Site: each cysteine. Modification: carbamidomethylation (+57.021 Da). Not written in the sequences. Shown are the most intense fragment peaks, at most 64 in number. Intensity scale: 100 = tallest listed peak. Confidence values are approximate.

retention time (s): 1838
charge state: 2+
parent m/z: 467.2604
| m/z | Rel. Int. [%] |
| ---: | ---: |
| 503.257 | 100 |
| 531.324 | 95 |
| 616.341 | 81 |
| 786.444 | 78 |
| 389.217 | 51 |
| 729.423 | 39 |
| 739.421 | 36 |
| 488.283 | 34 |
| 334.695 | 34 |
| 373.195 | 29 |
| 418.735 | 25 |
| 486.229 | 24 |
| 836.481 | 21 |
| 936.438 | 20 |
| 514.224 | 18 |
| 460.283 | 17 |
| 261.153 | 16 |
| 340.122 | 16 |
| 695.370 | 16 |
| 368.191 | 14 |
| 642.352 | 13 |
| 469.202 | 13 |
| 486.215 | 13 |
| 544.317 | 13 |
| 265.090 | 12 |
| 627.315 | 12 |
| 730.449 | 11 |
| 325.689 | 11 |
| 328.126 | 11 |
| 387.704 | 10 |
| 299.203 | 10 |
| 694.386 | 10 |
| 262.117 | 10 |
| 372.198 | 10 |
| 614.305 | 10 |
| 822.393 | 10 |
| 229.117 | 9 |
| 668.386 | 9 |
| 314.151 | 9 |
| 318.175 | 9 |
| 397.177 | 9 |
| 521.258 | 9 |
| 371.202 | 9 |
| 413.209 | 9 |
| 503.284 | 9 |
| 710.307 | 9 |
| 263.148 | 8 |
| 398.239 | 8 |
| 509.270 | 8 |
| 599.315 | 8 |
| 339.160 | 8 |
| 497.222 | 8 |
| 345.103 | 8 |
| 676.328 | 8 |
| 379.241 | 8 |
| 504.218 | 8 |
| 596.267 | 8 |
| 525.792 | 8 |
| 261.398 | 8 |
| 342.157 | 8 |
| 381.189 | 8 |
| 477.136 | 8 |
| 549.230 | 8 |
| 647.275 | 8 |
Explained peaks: y3 (261.153), y4-H2O (371.202), y4 (389.217), internal GLIN (398.239), y5-NH3 (486.229), y5 (503.257), y6-NH3 (599.315), y6 (616.341), y7 (729.423), y8 (786.444)
Proposed sequence: FGLINQGGK
Estimated confidence: 0.90
Modified residues: none | Chemical formula: C42H68N12O12 | Intensity explained: 35% | Bonds covered: 6 of 8 | Stretches of unproven order: G7-K9

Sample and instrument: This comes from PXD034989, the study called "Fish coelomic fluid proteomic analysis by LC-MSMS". Proteolytic enzyme: trypsin. Analysis was carried out on timsTOF Pro.